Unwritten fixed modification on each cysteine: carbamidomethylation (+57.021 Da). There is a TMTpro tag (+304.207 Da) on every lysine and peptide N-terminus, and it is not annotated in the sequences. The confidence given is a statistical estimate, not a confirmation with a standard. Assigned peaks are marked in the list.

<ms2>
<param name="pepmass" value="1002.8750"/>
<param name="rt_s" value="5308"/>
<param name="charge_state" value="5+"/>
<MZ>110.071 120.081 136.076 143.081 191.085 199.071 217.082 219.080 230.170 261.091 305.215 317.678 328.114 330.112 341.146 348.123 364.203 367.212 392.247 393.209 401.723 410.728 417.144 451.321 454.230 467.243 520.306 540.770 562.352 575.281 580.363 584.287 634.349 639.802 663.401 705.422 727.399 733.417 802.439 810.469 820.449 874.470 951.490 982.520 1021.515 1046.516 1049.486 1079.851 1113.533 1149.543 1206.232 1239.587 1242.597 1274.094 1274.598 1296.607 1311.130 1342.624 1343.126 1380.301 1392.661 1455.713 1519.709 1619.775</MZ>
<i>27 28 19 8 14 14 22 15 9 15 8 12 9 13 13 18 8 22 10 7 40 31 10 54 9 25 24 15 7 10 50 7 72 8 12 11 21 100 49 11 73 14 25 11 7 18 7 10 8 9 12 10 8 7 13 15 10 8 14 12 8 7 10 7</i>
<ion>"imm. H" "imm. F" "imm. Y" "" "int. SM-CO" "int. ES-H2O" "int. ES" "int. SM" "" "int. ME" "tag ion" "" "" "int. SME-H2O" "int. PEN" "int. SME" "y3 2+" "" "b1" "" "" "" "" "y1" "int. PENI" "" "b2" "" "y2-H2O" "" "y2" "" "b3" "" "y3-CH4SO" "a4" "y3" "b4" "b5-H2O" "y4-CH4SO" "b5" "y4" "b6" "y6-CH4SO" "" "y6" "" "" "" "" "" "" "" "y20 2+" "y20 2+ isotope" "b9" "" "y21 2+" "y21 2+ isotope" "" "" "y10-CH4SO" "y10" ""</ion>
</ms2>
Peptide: SQNVSMESEVYDTPENIVHGSGSQLFDHVAECLGDFM(ox)EK
Confidence: strong, 90%
Modified residues: oxidation on M37
Mass error: +1.9 ppm
Explained intensity: 73%
Organism: Mus musculus
Measured neutral mass: 5009.339 Da
Stretches of unproven order: E7-E9, V10-V18, G20-V29, A30-L33, G34-D35

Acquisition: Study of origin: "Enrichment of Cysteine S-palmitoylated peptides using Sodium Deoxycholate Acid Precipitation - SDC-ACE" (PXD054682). The study's record names Acyrthosiphon pisum and Mus musculus. Sample details: material: tissue membrane protein fraction (pooled TMT mix of six tissues); tmt channels: kidney, heart, brain, liver, brown adipose tissue, white adipose tissue (2 replicates each), tissue mixture; extract: SDC-ACE enriched de-palmitoylated peptides; method: TMTpro labelling, high pH RP fractionation, Orbitrap Exploris 480, HCD; fraction: high pH fraction 05. Protein cleavage by trypsin. Frag. method: HCD.